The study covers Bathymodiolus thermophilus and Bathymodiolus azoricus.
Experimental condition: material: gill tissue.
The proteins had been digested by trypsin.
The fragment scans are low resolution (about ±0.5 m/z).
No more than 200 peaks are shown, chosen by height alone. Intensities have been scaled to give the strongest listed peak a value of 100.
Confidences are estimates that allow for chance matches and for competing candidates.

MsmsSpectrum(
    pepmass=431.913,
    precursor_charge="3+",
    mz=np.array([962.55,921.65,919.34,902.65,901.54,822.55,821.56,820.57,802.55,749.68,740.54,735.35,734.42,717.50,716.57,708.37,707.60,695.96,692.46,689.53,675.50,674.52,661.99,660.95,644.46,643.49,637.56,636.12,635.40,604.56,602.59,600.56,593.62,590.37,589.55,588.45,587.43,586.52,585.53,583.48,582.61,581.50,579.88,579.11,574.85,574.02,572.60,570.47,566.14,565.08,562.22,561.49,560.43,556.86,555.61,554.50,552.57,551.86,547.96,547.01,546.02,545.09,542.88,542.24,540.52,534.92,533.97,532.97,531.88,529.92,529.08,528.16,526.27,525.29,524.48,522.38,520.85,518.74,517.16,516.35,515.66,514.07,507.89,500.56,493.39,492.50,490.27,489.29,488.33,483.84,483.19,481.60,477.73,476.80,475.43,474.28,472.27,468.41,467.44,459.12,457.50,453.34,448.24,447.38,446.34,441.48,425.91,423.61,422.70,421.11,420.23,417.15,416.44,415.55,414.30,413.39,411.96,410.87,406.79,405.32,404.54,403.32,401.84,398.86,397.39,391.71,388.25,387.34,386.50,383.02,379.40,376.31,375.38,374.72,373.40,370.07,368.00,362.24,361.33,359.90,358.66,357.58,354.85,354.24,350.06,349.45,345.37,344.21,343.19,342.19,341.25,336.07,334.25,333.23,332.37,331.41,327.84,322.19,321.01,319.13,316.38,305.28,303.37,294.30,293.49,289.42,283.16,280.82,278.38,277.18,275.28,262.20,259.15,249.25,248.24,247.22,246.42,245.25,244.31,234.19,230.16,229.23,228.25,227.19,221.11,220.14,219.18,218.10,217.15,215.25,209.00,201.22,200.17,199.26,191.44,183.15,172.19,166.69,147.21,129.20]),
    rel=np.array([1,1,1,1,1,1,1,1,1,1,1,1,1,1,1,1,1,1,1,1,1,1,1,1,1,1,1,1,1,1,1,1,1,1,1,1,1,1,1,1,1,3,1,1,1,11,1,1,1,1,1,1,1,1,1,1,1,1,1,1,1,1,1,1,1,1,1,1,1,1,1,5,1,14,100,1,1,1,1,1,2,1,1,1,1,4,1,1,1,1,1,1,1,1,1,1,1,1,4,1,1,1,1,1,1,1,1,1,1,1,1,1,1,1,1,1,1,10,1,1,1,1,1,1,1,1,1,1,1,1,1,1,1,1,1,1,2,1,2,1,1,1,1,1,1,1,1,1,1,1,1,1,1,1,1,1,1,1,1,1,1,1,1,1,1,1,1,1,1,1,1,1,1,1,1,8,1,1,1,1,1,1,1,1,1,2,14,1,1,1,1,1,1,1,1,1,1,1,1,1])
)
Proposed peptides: {"FVNILM(ox)LDGKK": "99%"}
Elemental formula: C59H100N14O16S; Cleavages seen: 4 of 10; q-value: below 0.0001; Observed mass: 1292.717 Da; Stretches of unproven order: L5-K11
Annotated peaks: 219.18 (a2), 247.22 (b2), 410.87 (y7 2+), 467.44 (y8 2+), 524.48 (y9 2+), 574.02 (y10 2+)